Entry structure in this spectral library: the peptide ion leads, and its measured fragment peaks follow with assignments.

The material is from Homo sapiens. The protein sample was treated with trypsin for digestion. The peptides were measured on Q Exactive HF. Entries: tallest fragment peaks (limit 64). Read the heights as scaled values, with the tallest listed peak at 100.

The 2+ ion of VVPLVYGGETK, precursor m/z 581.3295
110.071 9
120.081 20
129.066 2
129.102 17 y1-H2O
130.086 7 y1-NH3
133.043 5
136.076 18 imm(Y)
143.118 2
147.113 14 y1
158.092 4
159.091 2
171.149 52 a2
173.128 4
175.119 10
183.149 89 int PL-CO
185.165 5 int LV-CO
187.071 2 int GE
197.128 4 int VP
199.144 16 b2
201.123 4
211.144 89 int PL
213.087 3
213.159 2 int LV
215.139 9
226.118 5
230.150 5 y2-H2O
235.144 3
248.160 27 y2
267.109 2
278.114 4 int YGG
288.203 2
310.192 3
310.212 24 int VPL
326.170 2
345.140 2 int GGET
377.203 2 y3
397.209 2
407.155 7 int YGGE
434.224 8 y4
439.234 9
445.280 4
473.237 2 y5-H2O
473.276 5 int PLVY
482.261 15 y9 2+
490.194 4
491.246 36 y5
506.226 4
508.203 4
563.286 5
589.261 2
617.294 2
634.320 2
636.300 4 y6-H2O
654.309 80 y6
663.292 3
676.376 5
697.326 7
716.359 5
753.377 100 y7
848.456 6 y8-H2O
866.460 37 y8
888.388 2
945.503 2 y9-H2O
963.514 43 y9
Probability correct: 0.99

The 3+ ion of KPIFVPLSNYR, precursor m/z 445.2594
115.087 4
120.081 14 imm(F)
129.102 13
130.065 3
130.086 3
136.076 10 imm(Y)
141.102 13
143.118 20
147.113 5
149.045 4
158.092 8 y1-NH3
159.092 5
167.056 5
171.113 3
173.129 14 int LS-CO
175.119 20 y1
183.149 32 int PI-CO
187.087 4
201.123 6 int LS
202.082 7 int SN
209.128 3 b2-NH3
211.144 18 int PI
215.103 4
217.082 8
226.155 13 b2
245.077 12
258.145 7
272.176 7
276.155 6
302.114 6
304.202 3
321.156 9 y2-NH3
321.228 16 b3-H2O
325.223 6
338.182 7 y2
339.239 18 b3
358.213 15 int PIF
359.028 33
366.195 4 y6-H2O 2+
373.223 8
375.201 12 y6 2+
375.224 5
401.182 5
429.285 3
435.198 5 y3-NH3
438.308 4
452.225 13 y3
457.281 6 int PIFV
468.298 4 b4-H2O
472.292 3
474.293 5
486.307 47 b4
522.232 5 y4-NH3
539.257 100 y4
540.355 3
548.319 19
557.382 7 a5
585.376 93 b5
589.319 10
634.327 4 y5-H2O
652.341 41 y5
731.382 5 y6-H2O
749.393 39 y6
775.398 14
Probability correct: 0.99

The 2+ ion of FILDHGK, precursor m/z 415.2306
110.071 15 imm(H)
120.081 100 imm(F)
129.102 17 y1-H2O
130.086 6 y1-NH3
132.081 5
136.076 30
141.066 2
143.118 8
147.113 10 y1
156.077 2
158.092 2
171.112 6
175.119 13
183.149 2
186.124 4 y2-H2O
195.088 7 int HG
199.107 5
200.139 5
204.134 12 y2
207.113 8
213.098 2
215.139 24
221.128 3
233.165 49 a2
253.093 7 int DH
261.159 6 b2
274.103 2
283.144 7
297.137 4
317.218 9
321.156 3
323.182 5 y3-H2O
325.647 4
333.213 2
338.181 5
341.193 27 y3
348.167 4
358.185 13
366.177 9 int LDH
395.204 23
399.151 5
423.198 6 int LDHG
438.211 2 y4-H2O
456.220 11 y4
487.262 3
489.266 8 b4
490.193 5
490.276 2
510.230 12
515.256 29
519.276 6
551.294 9 y5-H2O
569.303 31 y5
586.329 8
593.266 6
603.345 2
614.325 10
618.309 8
637.260 5
650.289 36
657.265 3
682.390 9 y6
714.288 12
715.362 8
Probability correct: 0.99

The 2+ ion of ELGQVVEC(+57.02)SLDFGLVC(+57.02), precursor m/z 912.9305
120.081 26 imm(F)
126.055 5
133.043 17 imm(C(cam))
155.082 7
162.022 18
171.113 2 int LG
179.049 100 y1
186.088 11 int GQ
195.113 9
198.380 5
215.140 8 a2
217.134 6
225.123 2 b2-H2O
229.119 3 int VE
243.134 3 b2
263.141 3
274.156 3
278.117 44 y2
279.135 14
285.156 2 int GQV
299.172 11 int LGQ
302.151 9
318.182 6 int FGL
320.125 6 int DFG
323.172 4
331.177 3
376.187 27 int LDF
384.226 2 int GQVV
386.158 2
403.166 2
410.204 11 b4-H2O
428.214 3 b4
433.208 2 int LDFG
462.273 2
472.188 3
473.240 26
476.183 7 int VEC(+57.02)S
481.278 6
482.263 2
492.245 2
499.290 2 a5
503.235 2
509.274 11 b5-H2O
527.286 11 b5
533.310 6
570.293 14
575.301 2
581.332 2
587.212 2
605.223 3
608.342 8 b6-H2O
609.338 2
626.352 10 b6
667.346 15
737.382 3 b7-H2O
755.393 6 b7
809.311 2
822.453 2
850.446 16
861.452 2
915.422 2 b8
1002.452 3 b9
1172.614 12
1230.566 8 b11
Probability correct: 0.99